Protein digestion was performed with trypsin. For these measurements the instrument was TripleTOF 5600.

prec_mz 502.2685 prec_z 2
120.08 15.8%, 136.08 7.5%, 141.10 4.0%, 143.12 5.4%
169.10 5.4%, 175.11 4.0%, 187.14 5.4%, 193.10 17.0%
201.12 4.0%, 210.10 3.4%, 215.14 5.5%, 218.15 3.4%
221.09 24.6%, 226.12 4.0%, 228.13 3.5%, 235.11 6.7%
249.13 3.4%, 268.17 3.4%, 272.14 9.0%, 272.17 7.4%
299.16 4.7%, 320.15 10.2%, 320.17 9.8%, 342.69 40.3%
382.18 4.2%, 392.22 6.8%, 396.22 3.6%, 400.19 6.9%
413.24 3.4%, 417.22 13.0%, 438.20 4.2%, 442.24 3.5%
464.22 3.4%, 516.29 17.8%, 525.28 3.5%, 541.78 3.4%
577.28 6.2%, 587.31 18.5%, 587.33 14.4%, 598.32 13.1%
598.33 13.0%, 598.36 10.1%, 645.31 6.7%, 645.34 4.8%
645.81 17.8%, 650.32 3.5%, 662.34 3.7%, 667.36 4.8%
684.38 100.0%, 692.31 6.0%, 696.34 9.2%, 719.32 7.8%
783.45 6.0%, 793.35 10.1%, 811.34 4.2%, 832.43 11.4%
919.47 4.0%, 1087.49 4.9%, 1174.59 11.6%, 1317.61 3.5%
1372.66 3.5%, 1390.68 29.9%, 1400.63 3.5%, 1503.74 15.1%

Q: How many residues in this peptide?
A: Peptide length = 9 residues.

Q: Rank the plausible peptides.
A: GYVPAVQNR (0.99)

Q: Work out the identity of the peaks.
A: imm(Y) 136.08 | internal-PA 169.10 | a2 193.10 | b2 221.09 | internal-VPA 268.17 | y2-NH3 272.14 | b3 320.15 | y6^2+ 342.69 | y7^2+ 392.22 | internal-PAVQ 396.22 | y3-NH3 400.19 | b4 417.22 | y4 516.29 | b6 587.31 | y5 587.33 | y6-NH3 667.36 | y6 684.38 | y7 783.45

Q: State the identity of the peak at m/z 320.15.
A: m/z 320.15 = b3; the first 3 residues (GYV), charge 1+.

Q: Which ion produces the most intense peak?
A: The ion y6 gives the peak at m/z 684.38; it corresponds to the last 6 residues (PAVQNR), charge 1+.

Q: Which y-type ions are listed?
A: y4, y5, y6 and y7.

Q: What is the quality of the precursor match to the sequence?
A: Since the calculated m/z is 502.2696, the error works out to -2.2 ppm.